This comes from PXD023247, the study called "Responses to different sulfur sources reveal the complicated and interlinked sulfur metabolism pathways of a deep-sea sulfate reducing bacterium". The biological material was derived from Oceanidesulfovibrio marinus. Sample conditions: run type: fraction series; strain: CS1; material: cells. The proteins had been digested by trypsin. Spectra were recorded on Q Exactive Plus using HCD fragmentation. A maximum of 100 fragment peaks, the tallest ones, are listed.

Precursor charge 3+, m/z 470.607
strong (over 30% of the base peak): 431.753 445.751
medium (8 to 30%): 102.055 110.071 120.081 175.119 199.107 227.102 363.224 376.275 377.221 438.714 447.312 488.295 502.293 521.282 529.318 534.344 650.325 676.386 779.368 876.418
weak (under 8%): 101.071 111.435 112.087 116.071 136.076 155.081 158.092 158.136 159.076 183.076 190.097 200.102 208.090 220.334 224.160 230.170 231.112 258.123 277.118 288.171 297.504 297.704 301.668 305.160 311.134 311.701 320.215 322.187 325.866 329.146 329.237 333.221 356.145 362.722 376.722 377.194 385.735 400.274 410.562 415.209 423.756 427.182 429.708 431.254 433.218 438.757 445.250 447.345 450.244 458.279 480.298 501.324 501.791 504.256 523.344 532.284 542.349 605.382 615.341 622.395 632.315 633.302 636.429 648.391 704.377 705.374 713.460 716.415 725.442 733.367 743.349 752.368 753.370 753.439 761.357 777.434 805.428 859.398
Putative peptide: [+229.1629]-VEAFEASAK[+229.1629]
Confidence: 99%
Other possibilities: -
Modified residues: a TMT 6/10/11-plex tag on the N-terminus and a TMT 6/10/11-plex tag on K9
Formula: C58[13C]8H106N12[15N]2O19
Share of listed intensity explained: 20%
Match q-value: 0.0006
Species: Oceanidesulfovibrio marinus
Observed mass: 1408.799 Da
Matched peaks:
y1+: 376.275
y2+: 447.312
y2++: 224.160
y3+: 534.344
y4+: 605.382
b1+: 329.237
b2+: 458.279
b3+: 529.318
b4+: 676.386
b5+: 805.428
y5-H2O+: 716.415
y8-H2O++: 532.284
a3+: 501.324
a4+: 648.391
a5+: 777.434
imm E: 102.055
imm F: 120.081
intact tag: 230.170